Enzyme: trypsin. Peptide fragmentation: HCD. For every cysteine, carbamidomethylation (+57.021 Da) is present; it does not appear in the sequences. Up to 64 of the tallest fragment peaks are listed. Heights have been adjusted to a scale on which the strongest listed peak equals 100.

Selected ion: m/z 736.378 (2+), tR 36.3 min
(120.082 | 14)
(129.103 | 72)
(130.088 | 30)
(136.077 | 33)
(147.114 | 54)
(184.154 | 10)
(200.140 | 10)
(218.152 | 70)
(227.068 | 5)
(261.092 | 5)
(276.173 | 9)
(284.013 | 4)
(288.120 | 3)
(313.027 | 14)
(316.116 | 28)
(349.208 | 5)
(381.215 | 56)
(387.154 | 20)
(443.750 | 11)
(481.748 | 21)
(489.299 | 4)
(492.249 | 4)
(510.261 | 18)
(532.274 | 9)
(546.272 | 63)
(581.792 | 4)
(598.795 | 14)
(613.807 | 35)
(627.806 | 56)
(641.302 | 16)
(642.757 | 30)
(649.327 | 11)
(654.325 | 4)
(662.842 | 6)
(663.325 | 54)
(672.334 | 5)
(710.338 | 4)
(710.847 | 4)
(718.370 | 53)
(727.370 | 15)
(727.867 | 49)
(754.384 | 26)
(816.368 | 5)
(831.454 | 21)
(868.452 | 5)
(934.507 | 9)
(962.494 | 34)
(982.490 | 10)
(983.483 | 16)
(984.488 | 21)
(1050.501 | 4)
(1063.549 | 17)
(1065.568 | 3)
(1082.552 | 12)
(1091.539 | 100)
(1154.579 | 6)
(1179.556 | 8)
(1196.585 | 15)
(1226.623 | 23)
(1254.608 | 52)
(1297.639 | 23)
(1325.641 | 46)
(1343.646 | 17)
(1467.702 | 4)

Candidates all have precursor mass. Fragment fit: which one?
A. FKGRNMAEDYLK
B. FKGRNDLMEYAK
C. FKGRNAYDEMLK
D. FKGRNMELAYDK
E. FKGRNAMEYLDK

B, sequence FKGRNDLMEYAK. Number of matched b and y ions: 8 for A, 21 for B, 8 for C, 8 for D and 8 for E.

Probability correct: 0.99
Peak identities:
ion	m/z
b9	1091.539
y1-H2O	129.103
y2	218.152
b9(2+)	546.272
b10(2+)	627.806
y3	381.215
y1	147.114
b11(2+)	663.325
b6	718.370
b10	1254.608
prec-NH3(2+)	727.867
b11	1325.641
b8	962.494
imm(Y)	136.077
y1-NH3	130.088
y6	754.384
a11	1297.639
b7	831.454
b8(2+)	481.748
y4	510.261
a9	1063.549
y5	641.302
y10	1196.585
prec-H2O(2+)	727.370
y10(2+)	598.795
imm(F)	120.082
y2-H2O	200.140
b2	276.173
y10-NH3	1179.556
y11(2+)	662.842
internal ME	261.092
b11-H2O(2+)	654.325
y4-H2O	492.249
b4	489.299